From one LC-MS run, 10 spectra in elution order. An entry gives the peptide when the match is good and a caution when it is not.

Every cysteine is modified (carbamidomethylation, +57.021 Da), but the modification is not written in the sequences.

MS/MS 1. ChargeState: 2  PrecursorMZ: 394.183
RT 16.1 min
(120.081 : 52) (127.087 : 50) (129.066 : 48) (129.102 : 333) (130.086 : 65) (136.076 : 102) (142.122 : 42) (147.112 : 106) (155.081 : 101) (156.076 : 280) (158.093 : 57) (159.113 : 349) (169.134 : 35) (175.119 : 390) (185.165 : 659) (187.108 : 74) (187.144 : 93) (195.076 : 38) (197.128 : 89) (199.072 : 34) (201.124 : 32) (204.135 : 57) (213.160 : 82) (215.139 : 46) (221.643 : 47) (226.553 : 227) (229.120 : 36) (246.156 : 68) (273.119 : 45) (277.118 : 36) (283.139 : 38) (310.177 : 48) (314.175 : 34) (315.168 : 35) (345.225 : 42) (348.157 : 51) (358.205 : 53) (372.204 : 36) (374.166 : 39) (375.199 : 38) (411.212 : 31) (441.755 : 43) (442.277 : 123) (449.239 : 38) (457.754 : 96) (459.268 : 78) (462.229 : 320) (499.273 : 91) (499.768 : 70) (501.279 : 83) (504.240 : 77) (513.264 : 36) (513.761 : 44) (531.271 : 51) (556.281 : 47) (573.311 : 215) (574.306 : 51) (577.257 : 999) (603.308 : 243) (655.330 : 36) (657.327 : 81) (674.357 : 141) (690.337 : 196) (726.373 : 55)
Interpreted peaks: none
Best hit: unknown

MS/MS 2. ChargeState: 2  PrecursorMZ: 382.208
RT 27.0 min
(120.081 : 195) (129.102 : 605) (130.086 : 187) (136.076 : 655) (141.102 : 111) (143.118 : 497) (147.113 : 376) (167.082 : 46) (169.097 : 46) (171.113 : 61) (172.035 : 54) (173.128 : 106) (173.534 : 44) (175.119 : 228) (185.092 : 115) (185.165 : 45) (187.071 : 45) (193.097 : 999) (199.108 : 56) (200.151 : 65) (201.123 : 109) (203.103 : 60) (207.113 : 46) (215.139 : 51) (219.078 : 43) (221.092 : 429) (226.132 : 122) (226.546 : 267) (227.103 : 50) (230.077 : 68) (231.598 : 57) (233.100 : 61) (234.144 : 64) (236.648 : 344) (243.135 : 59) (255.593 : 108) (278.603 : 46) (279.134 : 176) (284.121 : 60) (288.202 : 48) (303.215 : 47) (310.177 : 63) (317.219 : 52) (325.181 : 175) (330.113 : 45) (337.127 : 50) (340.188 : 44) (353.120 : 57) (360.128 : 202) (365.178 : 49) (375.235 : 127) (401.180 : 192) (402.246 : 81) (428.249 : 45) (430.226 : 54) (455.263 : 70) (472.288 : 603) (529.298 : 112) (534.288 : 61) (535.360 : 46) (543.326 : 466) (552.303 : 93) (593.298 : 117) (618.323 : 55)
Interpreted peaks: imm. Y (136.076); internal-AP-CO (141.102); internal-PS-H2O (167.082); internal-AP (169.097); internal-SI-CO (173.128); y1 (175.119); internal-PS (185.092); a2 (193.097); internal-SI (201.123); b2 (221.092); y4++ (236.648); y2 (288.202); y3 (375.235); y4-NH3 (455.263); y4 (472.288); y5 (543.326)
Best hit: GYAPSIR (leaning, 80%) / none of these (doubtful, 20%)

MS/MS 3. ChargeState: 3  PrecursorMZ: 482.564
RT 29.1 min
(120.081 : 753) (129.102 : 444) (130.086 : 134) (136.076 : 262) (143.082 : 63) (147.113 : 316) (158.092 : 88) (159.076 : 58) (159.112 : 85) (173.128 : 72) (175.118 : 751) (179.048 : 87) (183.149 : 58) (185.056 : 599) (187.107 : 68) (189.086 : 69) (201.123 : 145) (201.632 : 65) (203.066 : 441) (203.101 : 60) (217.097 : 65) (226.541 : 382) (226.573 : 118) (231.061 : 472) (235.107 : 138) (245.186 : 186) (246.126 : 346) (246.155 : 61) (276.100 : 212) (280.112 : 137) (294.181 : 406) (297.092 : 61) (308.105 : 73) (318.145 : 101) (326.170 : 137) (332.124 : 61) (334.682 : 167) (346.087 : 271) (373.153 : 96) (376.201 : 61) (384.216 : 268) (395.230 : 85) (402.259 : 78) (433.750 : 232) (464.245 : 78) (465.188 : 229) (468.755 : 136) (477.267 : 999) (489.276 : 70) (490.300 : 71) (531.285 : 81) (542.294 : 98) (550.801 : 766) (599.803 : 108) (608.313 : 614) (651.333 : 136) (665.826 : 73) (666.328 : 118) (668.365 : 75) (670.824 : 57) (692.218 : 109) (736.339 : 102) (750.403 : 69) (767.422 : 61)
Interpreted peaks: none
Best hit: unknown

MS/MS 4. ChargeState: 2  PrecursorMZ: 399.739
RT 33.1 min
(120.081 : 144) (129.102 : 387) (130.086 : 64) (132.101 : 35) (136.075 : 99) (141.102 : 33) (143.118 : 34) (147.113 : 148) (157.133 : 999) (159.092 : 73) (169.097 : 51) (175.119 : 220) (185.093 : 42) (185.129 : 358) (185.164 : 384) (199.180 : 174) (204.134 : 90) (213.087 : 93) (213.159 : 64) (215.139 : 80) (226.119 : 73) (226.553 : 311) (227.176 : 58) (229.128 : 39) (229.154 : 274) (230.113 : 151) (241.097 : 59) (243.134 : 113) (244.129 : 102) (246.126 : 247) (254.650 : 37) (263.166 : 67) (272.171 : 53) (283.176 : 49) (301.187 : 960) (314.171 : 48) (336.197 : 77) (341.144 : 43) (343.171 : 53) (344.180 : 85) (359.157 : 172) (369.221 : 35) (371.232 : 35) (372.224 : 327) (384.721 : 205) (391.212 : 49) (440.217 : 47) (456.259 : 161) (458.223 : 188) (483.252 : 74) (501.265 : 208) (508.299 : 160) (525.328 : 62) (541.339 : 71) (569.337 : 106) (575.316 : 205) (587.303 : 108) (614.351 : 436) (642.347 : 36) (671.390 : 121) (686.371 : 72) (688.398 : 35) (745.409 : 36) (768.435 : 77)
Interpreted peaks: none
Best hit: none found

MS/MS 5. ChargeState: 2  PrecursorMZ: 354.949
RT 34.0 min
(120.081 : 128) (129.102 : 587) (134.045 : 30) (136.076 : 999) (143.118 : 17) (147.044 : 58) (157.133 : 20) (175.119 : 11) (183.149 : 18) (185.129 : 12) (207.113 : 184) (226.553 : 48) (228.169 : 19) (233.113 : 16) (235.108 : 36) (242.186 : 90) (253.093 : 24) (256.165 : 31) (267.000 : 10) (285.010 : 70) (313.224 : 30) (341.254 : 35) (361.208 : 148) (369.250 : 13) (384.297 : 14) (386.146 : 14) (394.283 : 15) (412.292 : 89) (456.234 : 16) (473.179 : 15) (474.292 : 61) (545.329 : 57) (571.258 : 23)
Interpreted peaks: none
Best hit: not identified

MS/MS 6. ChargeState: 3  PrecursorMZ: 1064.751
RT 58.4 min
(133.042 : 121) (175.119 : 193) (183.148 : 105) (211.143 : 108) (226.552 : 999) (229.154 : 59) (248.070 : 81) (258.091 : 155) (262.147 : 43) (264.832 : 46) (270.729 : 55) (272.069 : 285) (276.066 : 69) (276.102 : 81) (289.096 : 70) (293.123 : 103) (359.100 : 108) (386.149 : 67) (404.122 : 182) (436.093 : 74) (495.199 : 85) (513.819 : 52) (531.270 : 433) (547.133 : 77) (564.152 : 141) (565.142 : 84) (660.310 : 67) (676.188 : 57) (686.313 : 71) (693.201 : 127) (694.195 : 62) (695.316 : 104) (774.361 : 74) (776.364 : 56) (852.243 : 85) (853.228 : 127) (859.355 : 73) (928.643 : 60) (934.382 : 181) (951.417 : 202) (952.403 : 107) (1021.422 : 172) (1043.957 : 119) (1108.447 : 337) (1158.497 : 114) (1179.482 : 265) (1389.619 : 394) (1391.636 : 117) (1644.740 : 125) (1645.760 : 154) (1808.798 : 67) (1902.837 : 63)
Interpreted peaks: none
Best hit: none found

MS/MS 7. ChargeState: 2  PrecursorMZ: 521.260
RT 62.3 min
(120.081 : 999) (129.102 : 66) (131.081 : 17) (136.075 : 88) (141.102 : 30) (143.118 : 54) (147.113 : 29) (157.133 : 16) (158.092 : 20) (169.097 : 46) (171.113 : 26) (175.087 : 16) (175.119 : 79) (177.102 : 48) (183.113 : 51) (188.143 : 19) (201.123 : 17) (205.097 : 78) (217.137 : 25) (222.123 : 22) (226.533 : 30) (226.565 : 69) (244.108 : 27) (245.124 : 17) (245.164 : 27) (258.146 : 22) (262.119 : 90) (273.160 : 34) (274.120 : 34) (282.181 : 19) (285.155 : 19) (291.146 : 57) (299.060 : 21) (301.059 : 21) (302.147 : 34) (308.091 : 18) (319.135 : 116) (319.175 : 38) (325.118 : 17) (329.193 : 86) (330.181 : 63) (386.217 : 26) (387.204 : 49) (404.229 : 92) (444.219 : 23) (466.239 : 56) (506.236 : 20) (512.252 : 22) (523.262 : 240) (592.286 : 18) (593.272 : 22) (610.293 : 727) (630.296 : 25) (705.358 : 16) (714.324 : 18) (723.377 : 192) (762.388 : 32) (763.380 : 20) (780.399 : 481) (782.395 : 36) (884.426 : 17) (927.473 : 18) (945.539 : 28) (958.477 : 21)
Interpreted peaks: none
Best hit: no peptide assigned

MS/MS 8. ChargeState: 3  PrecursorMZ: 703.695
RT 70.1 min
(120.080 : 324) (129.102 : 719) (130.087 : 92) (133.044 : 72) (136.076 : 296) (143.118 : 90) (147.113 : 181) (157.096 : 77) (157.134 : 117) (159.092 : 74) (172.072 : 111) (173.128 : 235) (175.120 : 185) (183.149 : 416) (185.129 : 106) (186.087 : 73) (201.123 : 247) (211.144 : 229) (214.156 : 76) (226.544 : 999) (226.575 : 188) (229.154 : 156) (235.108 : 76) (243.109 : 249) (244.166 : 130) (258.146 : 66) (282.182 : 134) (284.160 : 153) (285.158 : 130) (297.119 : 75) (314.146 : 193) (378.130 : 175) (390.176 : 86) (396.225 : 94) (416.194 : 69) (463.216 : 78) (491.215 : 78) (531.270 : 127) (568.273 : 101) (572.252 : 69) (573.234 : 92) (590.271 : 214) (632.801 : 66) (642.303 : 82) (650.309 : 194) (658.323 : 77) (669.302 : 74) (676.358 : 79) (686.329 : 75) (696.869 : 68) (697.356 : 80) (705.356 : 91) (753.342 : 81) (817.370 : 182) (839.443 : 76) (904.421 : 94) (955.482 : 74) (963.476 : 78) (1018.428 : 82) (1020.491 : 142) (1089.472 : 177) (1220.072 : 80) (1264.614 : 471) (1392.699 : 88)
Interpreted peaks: none
Best hit: unknown

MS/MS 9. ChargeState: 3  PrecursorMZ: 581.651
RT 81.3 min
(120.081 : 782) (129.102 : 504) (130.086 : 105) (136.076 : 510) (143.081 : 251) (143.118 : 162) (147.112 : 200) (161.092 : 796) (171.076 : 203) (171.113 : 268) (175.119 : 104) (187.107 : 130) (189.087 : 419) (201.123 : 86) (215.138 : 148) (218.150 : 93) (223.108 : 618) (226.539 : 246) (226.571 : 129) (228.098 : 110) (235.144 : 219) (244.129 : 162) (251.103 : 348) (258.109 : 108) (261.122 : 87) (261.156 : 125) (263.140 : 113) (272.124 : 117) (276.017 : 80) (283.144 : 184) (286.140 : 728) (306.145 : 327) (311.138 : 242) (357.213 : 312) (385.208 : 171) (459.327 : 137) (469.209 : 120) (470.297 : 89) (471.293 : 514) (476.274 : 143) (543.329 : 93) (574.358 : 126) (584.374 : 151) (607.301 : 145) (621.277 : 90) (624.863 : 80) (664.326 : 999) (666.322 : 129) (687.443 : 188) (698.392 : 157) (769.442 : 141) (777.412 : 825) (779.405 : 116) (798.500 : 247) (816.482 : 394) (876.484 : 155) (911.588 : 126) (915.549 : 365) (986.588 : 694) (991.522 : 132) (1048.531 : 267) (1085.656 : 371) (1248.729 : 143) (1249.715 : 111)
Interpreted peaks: none
Best hit: none found
Seems to contain ions of: TSSAFYVAVELDKLAK, 3+, precursor 581.32. Ions: y1 (147.112); b2 (189.087); y2 (218.150); y4 (459.327); y5 (574.358); y6 (687.443); y7 (816.482); y8 (915.549); y9 (986.588); y10 (1085.656)

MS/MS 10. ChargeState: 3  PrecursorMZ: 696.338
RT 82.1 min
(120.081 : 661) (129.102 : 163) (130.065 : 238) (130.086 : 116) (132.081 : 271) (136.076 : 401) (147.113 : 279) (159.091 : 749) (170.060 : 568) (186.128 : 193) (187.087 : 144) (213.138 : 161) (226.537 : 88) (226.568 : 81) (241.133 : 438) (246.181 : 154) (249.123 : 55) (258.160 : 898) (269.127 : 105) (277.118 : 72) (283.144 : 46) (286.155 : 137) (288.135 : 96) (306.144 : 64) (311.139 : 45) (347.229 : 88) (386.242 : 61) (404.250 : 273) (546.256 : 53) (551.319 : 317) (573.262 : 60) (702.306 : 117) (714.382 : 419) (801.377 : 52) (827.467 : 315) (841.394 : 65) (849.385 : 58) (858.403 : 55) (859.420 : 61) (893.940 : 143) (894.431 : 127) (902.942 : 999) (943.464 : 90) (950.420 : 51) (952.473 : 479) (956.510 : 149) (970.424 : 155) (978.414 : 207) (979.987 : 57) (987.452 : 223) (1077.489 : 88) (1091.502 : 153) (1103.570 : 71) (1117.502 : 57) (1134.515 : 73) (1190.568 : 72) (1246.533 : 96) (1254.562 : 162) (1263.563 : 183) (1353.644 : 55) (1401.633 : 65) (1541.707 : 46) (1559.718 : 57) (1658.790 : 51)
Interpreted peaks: none
Best hit: unassigned

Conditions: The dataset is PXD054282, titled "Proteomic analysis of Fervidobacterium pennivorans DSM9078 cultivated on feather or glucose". This sample is of Fervidobacterium pennivorans DSM 9078 origin. Experimental condition: strain: DSM 9078; genome: CP003260. Cleavage enzyme: trypsin. Analysis was carried out on Orbitrap Exploris 480.